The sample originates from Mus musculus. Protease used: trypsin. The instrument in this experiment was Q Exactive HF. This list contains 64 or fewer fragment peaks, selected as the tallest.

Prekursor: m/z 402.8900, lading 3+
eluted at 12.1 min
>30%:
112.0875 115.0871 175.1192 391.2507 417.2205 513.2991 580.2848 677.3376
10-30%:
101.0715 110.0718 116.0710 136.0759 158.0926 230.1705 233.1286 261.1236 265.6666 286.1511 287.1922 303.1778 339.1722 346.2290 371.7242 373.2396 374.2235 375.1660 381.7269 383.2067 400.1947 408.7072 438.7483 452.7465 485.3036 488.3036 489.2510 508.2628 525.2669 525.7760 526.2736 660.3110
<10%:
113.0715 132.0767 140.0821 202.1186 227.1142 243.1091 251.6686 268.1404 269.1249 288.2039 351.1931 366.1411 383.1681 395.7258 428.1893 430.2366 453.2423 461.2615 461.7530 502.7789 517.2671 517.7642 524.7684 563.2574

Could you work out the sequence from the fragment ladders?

The 3+ precursor ion, m/z 402.8900, has neutral mass 1205.648 Da.

y series, read from the C-terminus, beginning at water plus a proton (19.018):
y1 175.1192: +156.1014 = R
y2 303.1778: +128.0586 = Q
y3 417.2205: +114.0427 = N
y4 580.2848: +163.0643 = Y
y5 677.3376: +97.0528 = P
Subtract the last y ion from the whole peptide (MH+): 529.32 = an open gap

b ladder from the N-terminus, baseline proton = 1.007:
b1 287.1922: +286.1849 = G with the terminal +229.16
b2 374.2235: +87.0313 = S

Across the two ladders, b 374.2235 to the complement of y 677.3376: 156.10 = R

Record: peptide (+229.16)-GSRPYNQR, matched; mass 1205.647 Da, calculated.

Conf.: very high
Interpreted peaks: y1 at 175.1192, y2 at 303.1778, y3 at 417.2205, y4 at 580.2848, y5 at 677.3376, y5^2+ at 339.1722, b1 at 287.1922, b2 at 374.2235, b3^2+ at 265.6666, b5^2+ at 395.7258, b6^2+ at 452.7465, y1-NH3 at 158.0926, y2-NH3 at 286.1511, y3-NH3 at 400.1947, y4-NH3 at 563.2574, y5-NH3 at 660.3110, y6-NH3^2+ at 408.7072, b3-NH3 at 513.2991, b7-NH3^2+ at 508.2628, a2 at 346.2290, PY-CO internal at 233.1286, NQ internal at 243.1091, PY internal at 261.1236, PYN internal at 375.1660, immonium Q at 101.0715, immonium R-NH3 at 112.0875, immonium Y at 136.0759, whole tag at 230.1705